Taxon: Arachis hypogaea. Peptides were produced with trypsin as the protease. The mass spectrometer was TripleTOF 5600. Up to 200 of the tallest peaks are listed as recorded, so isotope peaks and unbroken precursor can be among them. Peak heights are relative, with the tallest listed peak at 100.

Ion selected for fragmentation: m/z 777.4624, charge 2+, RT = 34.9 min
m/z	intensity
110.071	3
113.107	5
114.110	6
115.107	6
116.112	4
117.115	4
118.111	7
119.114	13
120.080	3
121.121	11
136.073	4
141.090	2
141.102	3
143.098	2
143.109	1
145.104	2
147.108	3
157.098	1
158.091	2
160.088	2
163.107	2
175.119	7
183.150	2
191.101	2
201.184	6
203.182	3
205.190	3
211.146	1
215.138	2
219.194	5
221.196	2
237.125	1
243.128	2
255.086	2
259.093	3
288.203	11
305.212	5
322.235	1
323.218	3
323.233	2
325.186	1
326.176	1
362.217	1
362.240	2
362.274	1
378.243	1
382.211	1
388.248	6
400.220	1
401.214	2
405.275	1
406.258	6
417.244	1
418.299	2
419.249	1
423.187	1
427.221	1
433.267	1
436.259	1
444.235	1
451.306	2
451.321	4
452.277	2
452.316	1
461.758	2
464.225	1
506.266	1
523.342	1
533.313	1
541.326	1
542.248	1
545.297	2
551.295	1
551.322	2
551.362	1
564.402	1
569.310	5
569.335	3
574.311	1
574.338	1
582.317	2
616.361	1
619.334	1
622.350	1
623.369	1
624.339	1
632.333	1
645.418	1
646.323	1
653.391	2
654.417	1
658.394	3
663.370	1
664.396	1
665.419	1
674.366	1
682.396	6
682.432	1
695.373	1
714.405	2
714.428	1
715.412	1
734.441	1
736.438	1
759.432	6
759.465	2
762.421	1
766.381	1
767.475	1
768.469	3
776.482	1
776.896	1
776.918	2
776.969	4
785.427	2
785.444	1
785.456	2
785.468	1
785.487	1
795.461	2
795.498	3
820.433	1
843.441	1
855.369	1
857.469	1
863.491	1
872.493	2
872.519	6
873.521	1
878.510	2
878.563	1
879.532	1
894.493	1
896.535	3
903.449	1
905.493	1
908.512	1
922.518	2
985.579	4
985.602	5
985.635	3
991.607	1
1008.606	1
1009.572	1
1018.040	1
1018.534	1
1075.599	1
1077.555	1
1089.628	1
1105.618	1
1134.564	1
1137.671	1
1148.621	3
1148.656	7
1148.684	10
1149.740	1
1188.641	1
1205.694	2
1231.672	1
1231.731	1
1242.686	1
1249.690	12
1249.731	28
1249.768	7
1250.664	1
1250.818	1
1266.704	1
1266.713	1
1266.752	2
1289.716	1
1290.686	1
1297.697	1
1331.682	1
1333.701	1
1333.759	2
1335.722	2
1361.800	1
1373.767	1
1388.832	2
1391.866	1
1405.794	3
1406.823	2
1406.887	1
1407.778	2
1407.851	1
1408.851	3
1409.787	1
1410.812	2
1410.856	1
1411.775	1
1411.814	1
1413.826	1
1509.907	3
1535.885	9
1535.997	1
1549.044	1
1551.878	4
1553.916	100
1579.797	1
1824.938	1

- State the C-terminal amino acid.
  R, that is, arginine.

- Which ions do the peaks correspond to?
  {"175.119": "y1 +R", "288.203": "y2 +I", "417.244": "y3 +E", "545.297": "y4 +Q", "658.394": "y5 +L", "759.432": "y6 +T", "872.519": "y7 +L", "985.602": "y8 +L", "1148.656": "y9 +Y", "406.258": "b1 +(itraq8)-T", "569.335": "b2 +Y", "682.396": "b3 +L", "795.498": "b4 +L", "896.535": "b5 +T", "1137.671": "b7 +LQ", "1266.713": "b8 +E", "158.091": "y1-NH3", "400.220": "y3-NH3", "551.322": "b2-H2O", "664.396": "b3-H2O", "878.510": "b5-H2O", "991.607": "b6-H2O", "1249.690": "b8-NH3", "1361.800": "b9-H2O", "541.326": "a2", "654.417": "a3", "768.469": "p-H2O++", "1553.916": "p", "136.073": "Y immonium", "305.212": "whole tag", "113.107": "reporter", "114.110": "reporter", "115.107": "reporter", "116.112": "reporter", "117.115": "reporter", "118.111": "reporter", "119.114": "reporter", "121.121": "reporter", "873.521": "y7 isotope"}

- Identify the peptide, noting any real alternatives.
  (itraq8)-TYLLTLQEIR
Reliability: 99%

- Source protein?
  ATP synthase 24 kDa subunit, mitochondrial (Ahy_A03g011981, A0A445DS79), residues 120 to 129.

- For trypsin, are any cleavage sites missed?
  None were missed.

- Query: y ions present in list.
  y1, y2, y3, y4, y5, y6, y7, y8 and y9.